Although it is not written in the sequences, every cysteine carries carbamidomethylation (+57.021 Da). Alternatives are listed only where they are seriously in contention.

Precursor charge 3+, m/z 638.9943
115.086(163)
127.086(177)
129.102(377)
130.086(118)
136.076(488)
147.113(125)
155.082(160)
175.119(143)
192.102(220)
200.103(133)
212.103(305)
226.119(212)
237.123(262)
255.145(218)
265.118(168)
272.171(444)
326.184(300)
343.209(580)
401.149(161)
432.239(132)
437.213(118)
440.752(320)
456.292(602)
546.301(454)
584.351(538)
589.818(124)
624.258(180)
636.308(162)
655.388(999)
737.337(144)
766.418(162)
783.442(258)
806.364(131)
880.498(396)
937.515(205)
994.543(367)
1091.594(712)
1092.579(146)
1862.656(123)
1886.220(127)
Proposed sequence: YTGSSGALSPGGPQAQIAPR (0.99)
Modifications: none; Molecular formula: C82H131N25O28; Monoisotopic mass: 1913.9595 Da; Precursor mass error: +0.8 ppm; Intensity explained: 83%; Bond coverage: 14 of 19; Protein match: EMILIN-1 (EMILIN1, Q9Y6C2); Protein positions: 32-51; Organism: Homo sapiens
Peak annotations: int PG-CO at 127.086 | immonium Y at 136.076 | int PG at 155.082 | y1 at 175.119 | int QA at 200.103 | int PGG at 212.103 | int PQ at 226.119 | a2 at 237.123 | y2-NH3 at 255.145 | b2 at 265.118 | y2 at 272.171 | y3-NH3 at 326.184 | y3 at 343.209 | y8-NH3++ at 432.239 | int PGGPQ at 437.213 | y8++ at 440.752 | y4 at 456.292 | y11++ at 546.301 | y5 at 584.351 | y12++ at 589.818 | b7 at 624.258 | y6 at 655.388 | y7-NH3 at 766.418 | y7 at 783.442 | b9-H2O at 806.364 | y8 at 880.498 | y9 at 937.515 | y10 at 994.543 | y11 at 1091.594

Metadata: The sample analysed here came from Homo sapiens. Experimental condition: clinical group: histologically normal; time: adult; material: prostate; extract: basic reversed-phase peptide fractionation; method: basic reversed-phase fractionation, LTQ Orbitrap Elite; fraction: 06. The data were collected using HCD fragmentation.